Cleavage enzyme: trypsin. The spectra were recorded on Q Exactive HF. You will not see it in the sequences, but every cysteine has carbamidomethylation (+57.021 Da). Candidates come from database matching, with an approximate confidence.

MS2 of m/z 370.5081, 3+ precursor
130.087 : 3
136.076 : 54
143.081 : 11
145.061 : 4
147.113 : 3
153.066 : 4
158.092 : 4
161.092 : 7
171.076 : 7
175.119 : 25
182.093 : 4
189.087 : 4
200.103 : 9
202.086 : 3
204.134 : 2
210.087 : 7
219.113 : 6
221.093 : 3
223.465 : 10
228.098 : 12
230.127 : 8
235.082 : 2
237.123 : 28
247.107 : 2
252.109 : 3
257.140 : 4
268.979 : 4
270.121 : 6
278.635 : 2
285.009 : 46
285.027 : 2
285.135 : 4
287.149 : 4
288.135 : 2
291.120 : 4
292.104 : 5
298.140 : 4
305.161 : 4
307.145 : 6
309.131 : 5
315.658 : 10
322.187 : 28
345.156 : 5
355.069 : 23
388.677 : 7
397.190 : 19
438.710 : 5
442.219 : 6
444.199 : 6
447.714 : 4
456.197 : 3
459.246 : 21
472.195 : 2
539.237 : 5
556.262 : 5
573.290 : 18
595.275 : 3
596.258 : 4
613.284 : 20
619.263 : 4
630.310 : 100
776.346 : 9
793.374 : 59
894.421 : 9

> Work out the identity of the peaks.
y_1+ +R 175.12, y_2+ +F 322.19, y_3+ +H 459.25, y_3++ 230.13, y_4+ +N 573.29, y_4++ 287.15, y_5+ +G 630.31, y_5++ 315.66, y_6+ +Y 793.37, y_6++ 397.19, y_7+ +T 894.42, y_7++ 447.71, y_1-NH3+ 158.09, y_2-NH3+ 305.16, y_3-NH3+ 442.22, y_4-NH3+ 556.26, y_4-NH3++ 278.64, y_5-NH3+ 613.28, y_5-NH3++ 307.15, y_6-NH3+ 776.35, y_6-NH3++ 388.68, y_7-H2O++ 438.71, internal GS 145.06, internal ST-CO 161.09, internal ST-H2O 171.08, internal ST 189.09, internal YG 221.09, internal NH 252.11, internal HF-CO 257.14, internal HF 285.14, internal GNH 309.13, internal GNHF 456.20, internal YGNH 472.20, imm Y 136.08

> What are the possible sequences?
AGSTYGNHFR (prob. 99%)

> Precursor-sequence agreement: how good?
The theoretical m/z is 370.5089, which gives an error of -2.3 ppm.

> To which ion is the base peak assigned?
The ion observed at m/z 630.310 is y_5+. It represents the last 5 residues (GNHFR), charge 1+.